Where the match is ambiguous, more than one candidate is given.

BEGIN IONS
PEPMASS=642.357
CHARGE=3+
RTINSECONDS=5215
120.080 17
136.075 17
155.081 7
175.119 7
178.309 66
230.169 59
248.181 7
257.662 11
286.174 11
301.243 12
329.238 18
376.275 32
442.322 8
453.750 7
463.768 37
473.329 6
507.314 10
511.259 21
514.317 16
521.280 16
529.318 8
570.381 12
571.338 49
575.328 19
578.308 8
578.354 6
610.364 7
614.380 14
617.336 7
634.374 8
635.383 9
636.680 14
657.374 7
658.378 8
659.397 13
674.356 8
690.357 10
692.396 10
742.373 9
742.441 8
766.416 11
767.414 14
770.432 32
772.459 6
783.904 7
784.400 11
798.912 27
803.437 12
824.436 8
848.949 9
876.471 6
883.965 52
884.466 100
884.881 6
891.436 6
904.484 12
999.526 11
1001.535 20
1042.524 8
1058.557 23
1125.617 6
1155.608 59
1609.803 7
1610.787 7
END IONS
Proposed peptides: {"(+229.16)-GVQGAQPGPTLDWITR": "tentative", "(+229.16)-GVQGAQPGPTLDWLTR": "tentative"}
I/L variants: identical fragment masses.
Precursor neutral mass: 1924.049 Da
Peak labels under the best match: y1 (175.119), cleaved tag (230.169), b3 (514.317), b4 (571.338), y4 (575.328), y10^2 (578.308), parent-NH3^3 (636.680), y5 (690.357), a6 (742.441), b6 (770.432), y6 (803.437), y7 (904.484), y8 (1001.535), y9 (1058.557), y10 (1155.608)

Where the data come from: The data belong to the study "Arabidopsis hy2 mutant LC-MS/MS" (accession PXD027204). This one is from Arabidopsis thaliana. Sample details: strain: Col-4; material: seedlings; genotype: wild type; medium: half-strength Murashige and Skoog, 1% sucrose, agar; fraction: 5. Protease: trypsin. The measurements used Orbitrap Fusion Lumos as the mass spectrometer and HCD for fragmentation.